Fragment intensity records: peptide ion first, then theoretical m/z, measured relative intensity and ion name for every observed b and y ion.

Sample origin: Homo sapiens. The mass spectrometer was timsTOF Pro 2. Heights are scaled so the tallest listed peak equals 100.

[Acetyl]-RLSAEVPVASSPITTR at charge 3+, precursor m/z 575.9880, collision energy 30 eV
564.325	100	y11++
628.846	31	y12++
698.383	48	b6
1127.642	13	y11
1256.684	48	y12

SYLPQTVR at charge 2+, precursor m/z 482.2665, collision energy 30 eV
251.103	4	b2
274.187	8	y2
364.187	4	b3
375.235	11	y3
503.294	16	y4
589.298	2	b5
600.346	100	y5
713.430	21	y6

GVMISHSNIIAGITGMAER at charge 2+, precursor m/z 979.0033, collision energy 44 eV
288.138	71	b3
488.254	100	b5
563.261	69	y5
625.313	58	b6
664.308	92	y6
826.388	54	b8
834.414	46	y8
905.451	34	y9
1018.535	48	y10
1052.556	42	b10
1123.593	66	b11
1245.662	72	y12
1293.698	51	b13
1332.694	74	y13
1394.746	57	b14

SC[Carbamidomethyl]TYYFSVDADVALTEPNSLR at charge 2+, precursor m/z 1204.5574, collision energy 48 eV
349.118	11	b3
375.235	43	y3
512.181	52	b4
586.331	100	y5
675.244	54	b5
715.373	14	y6
816.421	13	y7
822.313	43	b6
909.345	12	b7
929.505	66	y8
1000.542	12	y9
1008.413	12	b8
1099.611	26	y10
1214.638	12	y11
1285.675	12	y12
1309.504	61	b11
1400.702	44	y13
1408.573	27	b12
1499.770	28	y14
1586.802	34	y15
1592.694	14	b14

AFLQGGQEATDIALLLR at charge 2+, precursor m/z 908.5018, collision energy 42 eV
219.113	14	b2
288.203	50	y2
332.197	68	b3
401.287	51	y3
460.255	77	b4
514.371	25	y4
517.277	26	b5
574.298	23	b6
585.408	100	y5
698.492	27	y6
702.357	30	b7
813.519	29	y7
831.400	38	b8
902.437	10	b9
914.567	39	y8
985.604	31	y9
1003.484	7	b10
1114.647	11	y10
1118.511	16	b11
1231.595	10	b12
1242.705	47	y11
1299.727	26	y12
1302.632	28	b13
1356.748	71	y13
1415.717	6	b14
1484.807	20	y14
1597.891	13	y15

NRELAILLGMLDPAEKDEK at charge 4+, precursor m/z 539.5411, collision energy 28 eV
276.155	51	y2
391.182	43	y3
408.709	28	y7++
513.278	30	b4
519.277	55	y4
522.764	35	y9++
556.318	62	b10++
584.315	45	b5
588.284	10	y10++
616.795	89	y11++
648.320	8	y5
697.399	100	b6
719.357	19	y6
729.879	9	y13++
810.483	21	b7
816.410	56	y7
923.567	8	b8
931.437	25	y8
1044.521	58	y9

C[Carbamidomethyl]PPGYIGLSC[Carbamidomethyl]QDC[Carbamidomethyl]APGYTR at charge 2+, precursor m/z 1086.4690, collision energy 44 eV
412.165	69	b4
575.228	80	b5
593.304	44	y5
688.312	100	b6
745.334	64	b7
824.372	66	y7
858.418	38	b8
1227.488	64	y10
1314.520	17	y11
1427.604	39	y12
1484.626	56	y13
1579.634	16	b14
1597.710	16	y14

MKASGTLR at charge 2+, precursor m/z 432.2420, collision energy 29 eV
260.143	28	b2
331.180	13	b3
389.251	46	y3
446.272	68	y4
533.304	91	y5
604.341	100	y6
732.436	39	y7

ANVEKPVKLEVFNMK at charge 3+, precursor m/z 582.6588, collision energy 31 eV
278.153	33	y2
392.196	35	y3
414.198	18	b4
440.733	100	y7++
504.781	51	y8++
539.265	61	y4
542.293	16	b5
554.315	37	y9++
602.842	30	y10++
604.356	20	b11++
638.333	23	y5
639.346	16	b6
666.889	38	y11++
731.410	7	y12++
738.414	15	b7
767.376	40	y6
780.945	14	y13++
837.966	14	y14++
866.509	27	b8
880.460	62	y7
979.594	7	b9
1008.555	7	y8
1107.623	17	y9
1108.636	28	b10
1204.676	32	y10
1332.771	19	y11

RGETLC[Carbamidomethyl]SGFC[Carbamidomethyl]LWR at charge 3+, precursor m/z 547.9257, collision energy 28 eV
343.172	57	b3
361.198	84	y2
444.220	47	b4
474.282	74	y3
504.732	28	b9++
557.304	64	b5
634.313	77	y4
781.381	16	y5
804.367	68	b7
838.403	64	y6
925.435	100	y7
1085.466	34	y8